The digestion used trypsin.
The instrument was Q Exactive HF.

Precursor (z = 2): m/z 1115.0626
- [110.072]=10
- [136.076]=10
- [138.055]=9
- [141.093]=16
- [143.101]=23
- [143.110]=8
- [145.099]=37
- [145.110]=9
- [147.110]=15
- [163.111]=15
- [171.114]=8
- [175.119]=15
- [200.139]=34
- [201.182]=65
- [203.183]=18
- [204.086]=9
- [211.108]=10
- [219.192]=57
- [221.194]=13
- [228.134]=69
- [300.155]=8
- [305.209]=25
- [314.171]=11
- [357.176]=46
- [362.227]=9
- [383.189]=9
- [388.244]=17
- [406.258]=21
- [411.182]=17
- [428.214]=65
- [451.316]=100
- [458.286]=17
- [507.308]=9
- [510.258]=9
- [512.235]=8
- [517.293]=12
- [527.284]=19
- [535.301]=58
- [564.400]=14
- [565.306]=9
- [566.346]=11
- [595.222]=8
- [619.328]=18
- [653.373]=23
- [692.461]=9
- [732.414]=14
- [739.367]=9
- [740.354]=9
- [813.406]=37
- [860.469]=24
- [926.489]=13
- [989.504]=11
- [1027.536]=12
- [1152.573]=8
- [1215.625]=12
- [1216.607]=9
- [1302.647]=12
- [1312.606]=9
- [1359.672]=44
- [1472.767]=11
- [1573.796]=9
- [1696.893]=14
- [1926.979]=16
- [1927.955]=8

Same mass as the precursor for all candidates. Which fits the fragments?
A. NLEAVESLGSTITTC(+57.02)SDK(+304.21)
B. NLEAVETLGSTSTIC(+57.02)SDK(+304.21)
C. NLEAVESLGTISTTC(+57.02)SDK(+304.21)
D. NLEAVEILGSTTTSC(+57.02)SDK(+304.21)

Best fit: B
The b and y ion matches total 9 for A, 15 for B, 10 for C and 9 for D.

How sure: 99%
Peak identities:
m/z 171.114: AV internal
m/z 200.139: a2
m/z 211.108: b2-NH3
m/z 228.134: b2
m/z 300.155: EAV internal
m/z 314.171: LEA internal
m/z 357.176: b3
m/z 411.182: b4-NH3
m/z 428.214: b4
m/z 451.316: y1
m/z 510.258: b5-NH3
m/z 527.284: b5
m/z 566.346: y2
m/z 653.373: y3
m/z 739.367: b7-H2O
m/z 740.354: b7-NH3
m/z 813.406: y4
m/z 926.489: y5
m/z 1027.536: y6
m/z 1215.625: y8
m/z 1302.647: y9
m/z 1359.672: y10
m/z 1472.767: y11
m/z 1573.796: y12